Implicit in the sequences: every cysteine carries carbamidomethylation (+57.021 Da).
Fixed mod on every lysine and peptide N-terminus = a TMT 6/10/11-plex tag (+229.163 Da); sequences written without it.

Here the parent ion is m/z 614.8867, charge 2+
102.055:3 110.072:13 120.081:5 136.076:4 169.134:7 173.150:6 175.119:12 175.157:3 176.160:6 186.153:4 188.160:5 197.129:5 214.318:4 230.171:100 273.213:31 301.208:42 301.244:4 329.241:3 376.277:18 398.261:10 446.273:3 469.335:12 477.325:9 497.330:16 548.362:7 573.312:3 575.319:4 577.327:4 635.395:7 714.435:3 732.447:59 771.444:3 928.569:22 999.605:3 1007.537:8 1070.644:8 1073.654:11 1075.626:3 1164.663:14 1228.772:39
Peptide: APVPSATK (confidence 99%)
Formula: C50[13C]8H99N11[15N]2O15; Calculated mass: 1227.7593 Da; Cleavages seen: 7 of 7; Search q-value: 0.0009; Protein: Phosphatidylinositol 3,4,5-trisphosphate 5-phosphatase 2 (INPPL1, O15357); Protein positions: 1007-1014
Fragment matches:
* 230.171 = tag ion
* 732.447 = y5
* 301.208 = b1
* 1228.772 = precursor
* 273.213 = a1
* 928.569 = y7
* 376.277 = y1
* 497.330 = b3
* 469.335 = a3
* 398.261 = b2
* 477.325 = y2
* 169.134 = int. PV-CO
* 548.362 = y3
* 635.395 = y4
* 197.129 = int. PV
* 714.435 = y5-H2O

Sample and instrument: Material from Homo sapiens was analysed. Sample details: strain: iPSC line with NKX2-1 GFP and SFTPC tdTomato reporters; material: iPSC-derived alveolar epithelial type 2 cells; genotype: doxycycline-inducible KRAS G12D in AAVS1; extract: whole proteome; tmt mix: doxycycline vs vehicle. Protease for the digest: trypsin. Acquired on Q Exactive HF-X. The software merged each recognised isotope cluster into one peak at charge 1.